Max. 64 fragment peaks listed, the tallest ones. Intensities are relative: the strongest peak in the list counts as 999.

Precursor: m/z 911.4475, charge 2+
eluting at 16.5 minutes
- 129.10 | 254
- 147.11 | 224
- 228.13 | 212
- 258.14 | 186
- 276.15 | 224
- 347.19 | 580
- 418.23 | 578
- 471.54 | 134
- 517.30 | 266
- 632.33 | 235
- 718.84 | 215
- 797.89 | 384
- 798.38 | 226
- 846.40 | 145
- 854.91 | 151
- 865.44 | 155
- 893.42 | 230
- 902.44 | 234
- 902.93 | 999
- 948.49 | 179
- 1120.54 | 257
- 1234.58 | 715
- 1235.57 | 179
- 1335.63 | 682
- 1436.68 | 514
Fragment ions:
- y1-H2O, 129.10
- y1, 147.11
- b2, 228.13
- y2-H2O, 258.14
- y2, 276.15
- y3, 347.19
- y4, 418.23
- y5, 517.30
- y6, 632.33
- y14++, 718.84
- y16++, 797.89
- y17-NH3++, 846.40
- y17++, 854.91
- p-H2O++, 902.44
- p-NH3++, 902.93
- y9, 948.49
- y11, 1120.54
- y12, 1234.58
- y13, 1335.63
- y14, 1436.68
Candidates:
1. LNGTTTNGDSTKDVAAEK	almost certain
Mods: none
Formula: C73H124N22O32
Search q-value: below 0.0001
Taxon: Nasonia vitripennis
Precursor neutral mass: 1820.880 Da

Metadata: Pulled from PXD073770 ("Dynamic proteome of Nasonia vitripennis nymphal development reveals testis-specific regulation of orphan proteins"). Material from Nasonia vitripennis was analysed. The digestion used trypsin. Instrument of acquisition: Q Exactive HF.